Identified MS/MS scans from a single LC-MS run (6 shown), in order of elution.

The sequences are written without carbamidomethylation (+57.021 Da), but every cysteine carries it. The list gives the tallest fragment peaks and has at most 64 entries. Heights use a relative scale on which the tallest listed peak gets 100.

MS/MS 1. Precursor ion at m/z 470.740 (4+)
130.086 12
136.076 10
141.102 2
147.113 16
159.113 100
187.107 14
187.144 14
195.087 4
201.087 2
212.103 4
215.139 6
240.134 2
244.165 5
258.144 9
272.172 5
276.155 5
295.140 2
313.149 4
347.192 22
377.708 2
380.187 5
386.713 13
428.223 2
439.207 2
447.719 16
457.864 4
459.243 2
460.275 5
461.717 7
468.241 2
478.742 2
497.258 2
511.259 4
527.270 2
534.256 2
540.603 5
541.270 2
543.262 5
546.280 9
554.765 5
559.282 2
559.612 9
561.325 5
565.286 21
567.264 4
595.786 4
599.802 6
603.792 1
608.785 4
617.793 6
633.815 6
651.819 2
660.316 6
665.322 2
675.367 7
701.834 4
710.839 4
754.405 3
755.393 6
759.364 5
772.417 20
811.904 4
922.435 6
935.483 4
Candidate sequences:
- SVANK[+114.0429]HGHYPNTIAEK (confident)
Formula: C81H126N26O26; Monoisotopic mass: 1878.9337 Da; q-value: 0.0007; Stretches of unproven order: S1-V2, N4-K5, G7-H8
Ions assigned: 130.086 is y1-NH3; 136.076 is imm(Y); 147.113 is y1; 159.113 is a2; 187.107 is b2; 187.144 is internal TI-CO; 195.087 is internal HG; 201.087 is internal AE; 212.103 is internal PN; 215.139 is internal TI; 240.134 is b3-H2O; 258.144 is b3; 276.155 is y2; 295.140 is internal PNT-H2O; 313.149 is internal PNT; 347.192 is y3; 377.708 is y7-H2O^2; 386.713 is y7^2; 428.223 is internal ANK[+114.0429]; 459.243 is y8-H2O^2; 460.275 is y4; 468.241 is y8^2; 554.765 is b9^2; 561.325 is y5; 565.286 is y10^2; 633.815 is y11^2; 660.316 is b11^2; 675.367 is y6; 701.834 is b12-H2O^2; 710.839 is b12^2; 754.405 is y7-H2O; 755.393 is y7-NH3; 772.417 is y7; 811.904 is y13^2; 935.483 is y8

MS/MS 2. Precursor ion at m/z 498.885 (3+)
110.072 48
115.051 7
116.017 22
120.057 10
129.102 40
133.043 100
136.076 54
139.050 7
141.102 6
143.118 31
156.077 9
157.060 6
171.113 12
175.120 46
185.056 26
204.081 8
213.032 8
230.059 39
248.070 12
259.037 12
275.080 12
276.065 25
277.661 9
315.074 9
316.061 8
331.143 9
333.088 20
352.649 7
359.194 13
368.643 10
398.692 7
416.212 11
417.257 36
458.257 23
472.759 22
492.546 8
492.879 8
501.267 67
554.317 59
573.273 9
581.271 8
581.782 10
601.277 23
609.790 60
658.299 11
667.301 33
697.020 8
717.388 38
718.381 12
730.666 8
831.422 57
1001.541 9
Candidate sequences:
- CDGCGLNYHK[+114.0429]R picked at isotope +1 (confident)
Formula: C59H92N22O20S2; Monoisotopic mass: 1492.6300 Da; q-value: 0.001; Stretches of unproven order: none
Ions assigned: 110.072 is imm(H); 133.043 is a1; 136.076 is imm(Y); 143.118 is internal GL-CO; 171.113 is internal GL; 175.120 is y1; 248.070 is a2; 275.080 is internal GCG; 276.065 is b2; 277.661 is y3^2; 315.074 is b3-H2O; 331.143 is internal CGL; 333.088 is b3; 359.194 is y4^2; 416.212 is y5^2; 417.257 is y2; 472.759 is y6^2; 492.546 is precursor-H2O^3; 492.879 is precursor-NH3^3; 501.267 is y7^2; 554.317 is y3; 601.277 is y9-NH3^2; 609.790 is y9^2; 658.299 is y10-H2O^2; 667.301 is y10^2; 717.388 is y4; 831.422 is y5; 1001.541 is y7

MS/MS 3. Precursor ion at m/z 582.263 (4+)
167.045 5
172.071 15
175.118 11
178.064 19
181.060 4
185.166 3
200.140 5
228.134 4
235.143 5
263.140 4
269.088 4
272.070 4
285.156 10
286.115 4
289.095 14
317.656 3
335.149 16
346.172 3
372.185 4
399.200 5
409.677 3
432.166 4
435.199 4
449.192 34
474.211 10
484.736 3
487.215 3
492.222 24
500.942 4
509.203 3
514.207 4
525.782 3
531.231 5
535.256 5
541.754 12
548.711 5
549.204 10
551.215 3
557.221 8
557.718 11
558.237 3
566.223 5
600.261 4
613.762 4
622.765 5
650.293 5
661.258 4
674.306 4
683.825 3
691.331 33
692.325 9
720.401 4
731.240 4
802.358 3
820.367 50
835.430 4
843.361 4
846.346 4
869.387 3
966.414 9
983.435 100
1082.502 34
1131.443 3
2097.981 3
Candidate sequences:
- CQK[+114.0429]EDANGNIVYEK[+114.0429]NCR (fairly confident)
Formula: C92H148N32O35S2; Monoisotopic mass: 2325.0226 Da; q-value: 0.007; Stretches of unproven order: C1-Q2, E4-A6
Ions assigned: 172.071 is internal NG; 175.118 is y1; 200.140 is internal NI-CO; 228.134 is internal NI; 235.143 is internal VY-CO; 263.140 is internal VY; 272.070 is b2-NH3; 285.156 is internal GNI; 286.115 is internal NGN; 289.095 is b2; 335.149 is y2; 346.172 is y4^2; 372.185 is internal K[+114.0429]E; 399.200 is y8^3; 432.166 is y3-NH3; 449.192 is y3; 487.215 is internal K[+114.0429]ED; 492.222 is y6^2; 509.203 is b8^2; 514.207 is b3-NH3; 531.231 is b3; 541.754 is y7^2; 557.221 is b9-H2O^2; 557.718 is b9-NH3^2; 566.223 is b9^2; 613.762 is b10-H2O^2; 622.765 is b10^2; 674.306 is y4-NH3; 683.825 is y10^2; 691.331 is y4; 802.358 is y5-H2O; 820.367 is y5; 846.346 is b6; 966.414 is y6-NH3; 983.435 is y6; 1082.502 is y7; 1131.443 is b9

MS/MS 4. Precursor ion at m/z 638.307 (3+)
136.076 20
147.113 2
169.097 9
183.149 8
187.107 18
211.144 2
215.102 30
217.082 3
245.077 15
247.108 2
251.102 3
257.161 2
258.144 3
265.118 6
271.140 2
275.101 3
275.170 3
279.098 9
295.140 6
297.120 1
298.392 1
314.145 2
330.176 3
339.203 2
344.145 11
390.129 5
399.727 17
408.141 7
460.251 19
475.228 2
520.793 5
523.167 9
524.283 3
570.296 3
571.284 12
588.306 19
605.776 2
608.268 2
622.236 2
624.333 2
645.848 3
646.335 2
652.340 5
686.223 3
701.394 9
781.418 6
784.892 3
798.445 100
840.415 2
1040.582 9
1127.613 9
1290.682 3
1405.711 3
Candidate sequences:
- VDEYDYSK[+114.0429]PIQGQQK picked at isotope +1 (confident)
Formula: C83H126N22O30; Monoisotopic mass: 1910.9010 Da; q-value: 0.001; Stretches of unproven order: V1-D2, G12-Q13
Ions assigned: 136.076 is imm(Y); 147.113 is y1; 183.149 is internal PI-CO; 187.107 is a2; 211.144 is internal PI; 215.102 is b2; 217.082 is internal DE-CO; 245.077 is internal DE; 251.102 is internal YS; 257.161 is y2-H2O; 258.144 is y2-NH3; 275.170 is y2; 279.098 is internal YD; 314.145 is internal QGQ; 330.176 is internal SK[+114.0429]; 339.203 is internal PIQ; 344.145 is b3; 390.129 is internal DEY-H2O; 399.727 is y7^2; 408.141 is internal DEY; 460.251 is y4; 520.793 is y8^2; 523.167 is internal DEYD; 524.283 is internal PIQGQ; 571.284 is y5-NH3; 588.306 is y5; 608.268 is internal DYSK[+114.0429]; 622.236 is b5; 645.848 is y10^2; 652.340 is internal PIQGQQ; 701.394 is y6; 781.418 is y7-NH3; 784.892 is y12^2; 798.445 is y7; 1040.582 is y8; 1127.613 is y9; 1290.682 is y10; 1405.711 is y11

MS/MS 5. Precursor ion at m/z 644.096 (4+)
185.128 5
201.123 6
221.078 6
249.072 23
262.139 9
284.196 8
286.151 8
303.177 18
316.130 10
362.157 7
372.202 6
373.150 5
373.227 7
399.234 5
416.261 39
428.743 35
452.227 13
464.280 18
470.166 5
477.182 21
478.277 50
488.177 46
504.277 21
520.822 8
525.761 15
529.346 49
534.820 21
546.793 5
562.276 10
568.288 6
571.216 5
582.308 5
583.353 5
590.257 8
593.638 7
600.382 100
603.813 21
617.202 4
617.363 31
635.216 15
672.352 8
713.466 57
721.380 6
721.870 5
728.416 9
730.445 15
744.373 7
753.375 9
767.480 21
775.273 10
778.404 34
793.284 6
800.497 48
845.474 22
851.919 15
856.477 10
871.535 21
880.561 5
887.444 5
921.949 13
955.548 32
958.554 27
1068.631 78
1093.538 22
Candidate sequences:
- IGLIHGHQVIPW[+31.9898]GDM[+15.9949]ASLALLQR (fairly confident)
Formula: C115H185N33O32S; Monoisotopic mass: 2572.3584 Da; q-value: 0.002; Stretches of unproven order: I1-L3, I4-H7, P11-D14, Q22-R23
Ions assigned: 185.128 is internal LA; 201.123 is internal SL; 284.196 is b3; 286.151 is y2-NH3; 303.177 is y2; 316.130 is internal PW[+31.9898]; 373.150 is internal PW[+31.9898]G; 399.234 is y3-NH3; 416.261 is y3; 428.743 is b8^2; 478.277 is b9^2; 488.177 is internal PW[+31.9898]GD; 529.346 is y4; 534.820 is b10^2; 568.288 is b15^3; 600.382 is y5; 635.216 is internal PW[+31.9898]GDM[+15.9949]; 713.466 is y6; 721.380 is y13-CH4SO^2; 728.416 is b7; 744.373 is y13-H2O^2; 753.375 is y13^2; 778.404 is b14^2; 800.497 is y7; 851.919 is b15^2; 856.477 is b8; 871.535 is y8; 887.444 is b16^2; 921.949 is b17-H2O^2; 955.548 is b9; 1068.631 is b10

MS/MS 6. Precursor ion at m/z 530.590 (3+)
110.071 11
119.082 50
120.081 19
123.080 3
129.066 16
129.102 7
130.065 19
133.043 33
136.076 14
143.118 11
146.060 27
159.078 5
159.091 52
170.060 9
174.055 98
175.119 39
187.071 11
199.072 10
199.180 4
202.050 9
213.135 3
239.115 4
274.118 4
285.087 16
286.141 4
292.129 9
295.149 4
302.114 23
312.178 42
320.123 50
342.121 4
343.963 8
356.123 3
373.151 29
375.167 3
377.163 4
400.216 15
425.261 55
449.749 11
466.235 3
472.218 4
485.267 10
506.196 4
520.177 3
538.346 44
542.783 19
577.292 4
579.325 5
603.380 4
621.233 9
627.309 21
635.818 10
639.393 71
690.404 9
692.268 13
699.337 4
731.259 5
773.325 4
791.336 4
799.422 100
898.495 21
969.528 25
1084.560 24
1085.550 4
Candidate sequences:
- TW[+31.9898]WDAVCTLIHR (fairly confident)
Formula: C71H104N20O20S; Monoisotopic mass: 1588.7456 Da; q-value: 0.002; Stretches of unproven order: T1-W2
Ions assigned: 110.071 is imm(H); 133.043 is imm(C(cam)); 159.091 is imm(W); 175.119 is y1; 187.071 is internal DA; 213.135 is y3^2; 286.141 is internal DAV; 292.129 is a2; 295.149 is y2-NH3; 302.114 is b2-H2O; 312.178 is y2; 320.123 is b2; 373.151 is internal WDA; 375.167 is internal CTL; 400.216 is y6^2; 425.261 is y3; 449.749 is y7^2; 472.218 is internal WDAV; 485.267 is y8^2; 506.196 is b3; 538.346 is y4; 542.783 is y9^2; 621.233 is b4; 627.309 is y10-NH3^2; 635.818 is y10^2; 639.393 is y5; 692.268 is b5; 773.325 is b6-H2O; 791.336 is b6; 799.422 is y6; 898.495 is y7; 969.528 is y8; 1084.560 is y9

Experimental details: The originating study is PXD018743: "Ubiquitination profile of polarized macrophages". Origin (species): Mus musculus. Sample details: material: macrophages; treatment: vehicle (PBS); extract: K-ε-GG ubiquitin remnant peptide enrichment. The proteins were cleaved with trypsin. Spectra from Q Exactive, fragmentation method HCD.